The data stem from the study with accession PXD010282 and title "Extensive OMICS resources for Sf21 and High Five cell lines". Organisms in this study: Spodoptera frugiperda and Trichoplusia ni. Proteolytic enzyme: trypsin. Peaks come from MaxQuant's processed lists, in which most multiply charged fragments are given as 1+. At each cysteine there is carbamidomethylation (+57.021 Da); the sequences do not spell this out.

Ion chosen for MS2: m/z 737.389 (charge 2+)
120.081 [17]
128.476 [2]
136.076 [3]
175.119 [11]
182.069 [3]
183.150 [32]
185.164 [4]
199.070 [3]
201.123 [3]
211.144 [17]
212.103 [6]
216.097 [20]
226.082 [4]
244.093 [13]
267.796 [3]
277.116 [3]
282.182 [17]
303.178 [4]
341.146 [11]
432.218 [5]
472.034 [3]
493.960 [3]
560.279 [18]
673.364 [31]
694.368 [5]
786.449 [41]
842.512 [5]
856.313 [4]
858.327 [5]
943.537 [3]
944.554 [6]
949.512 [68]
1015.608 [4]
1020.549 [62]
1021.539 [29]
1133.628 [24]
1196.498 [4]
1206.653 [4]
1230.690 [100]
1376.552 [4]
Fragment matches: [(175.12, "y1"), (303.18, "y2"), (432.22, "y3"), (560.28, "y4"), (673.36, "y5"), (786.45, "y6"), (949.51, "y7"), (1020.55, "y8"), (1133.63, "y9"), (1230.69, "y10"), (244.09, "b2"), (341.15, "b3"), (226.08, "b2-18"), (216.10, "a2"), (183.15, "int(PL-28)"), (211.14, "int(PL)"), (282.18, "int(PLA)"), (136.08, "Y immonium")]
Sequences that fit: {"NEPLAYLLQEQR": "99%"}
Chemical formula: C65H104N18O21
Calculated monoisotopic mass: 1472.7623 Da
Protein: Coiled-coil and C2 domain-containing protein 1-like isoform X1 (LOC113508184, A0A7E5X3I3)
Protein's organism: Trichoplusia ni
Precursor neutral mass: 1472.763 Da